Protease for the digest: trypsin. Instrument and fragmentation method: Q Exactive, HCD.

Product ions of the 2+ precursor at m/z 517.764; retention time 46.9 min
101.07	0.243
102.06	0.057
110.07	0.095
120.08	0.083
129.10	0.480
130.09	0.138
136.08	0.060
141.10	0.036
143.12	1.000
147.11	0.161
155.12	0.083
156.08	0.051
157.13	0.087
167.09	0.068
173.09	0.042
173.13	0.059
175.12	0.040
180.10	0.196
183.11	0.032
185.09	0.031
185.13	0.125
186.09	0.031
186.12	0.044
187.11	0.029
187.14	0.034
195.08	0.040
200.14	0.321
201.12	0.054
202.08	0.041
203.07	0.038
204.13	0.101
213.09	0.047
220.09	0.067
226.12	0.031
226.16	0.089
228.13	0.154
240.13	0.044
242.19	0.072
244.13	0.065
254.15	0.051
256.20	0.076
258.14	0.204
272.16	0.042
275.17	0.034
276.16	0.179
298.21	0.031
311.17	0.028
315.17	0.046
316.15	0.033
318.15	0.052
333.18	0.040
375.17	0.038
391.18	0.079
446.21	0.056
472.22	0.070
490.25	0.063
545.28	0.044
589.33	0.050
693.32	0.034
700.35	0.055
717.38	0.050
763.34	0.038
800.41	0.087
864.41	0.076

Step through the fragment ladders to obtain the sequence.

The uncharged mass of the precursor at m/z 517.764 (2+) is 1033.513 Da.

y series (read from the C-terminus; start 19.018, water plus a proton):
y1 147.11: +128.09 = K
y2 276.16: +129.05 = E
y3 391.18: +115.02 = D
y4 490.25: +99.07 = V
y6 717.38: +227.13 = a gap, perhaps A + R, or L/I + N, or Q + V
y7 864.41: +147.03 = M(+15.99)
Spacing between the final y ion and MH+: 170.11 = L/I with the terminal +57.02

b series from the N-terminal end, starting value H+ (1.007):
b? 318.15: +317.14 = an unassigned stretch
b? 446.21: +128.06 = Q
b? 545.28: +99.07 = V

The matched peptide is (cam)-IM(ox)QVVDEK, calculated mass 1033.511 Da. Telling L from I takes more than these masses.

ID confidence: probable, 90%
Marked peaks: 101.07 imm. Q, 102.06 imm. E, 129.10 y1-18, 130.09 y1-17, 143.12 a1, 147.11 y1, 254.15 b2-64, 258.14 y2-18, 276.16 y2, 318.15 b2, 375.17 internal-M(ox)QV, 391.18 y3, 446.21 b3, 490.25 y4, 545.28 b4, 700.35 y6-17, 717.38 y6, 800.41 y7-64, 864.41 y7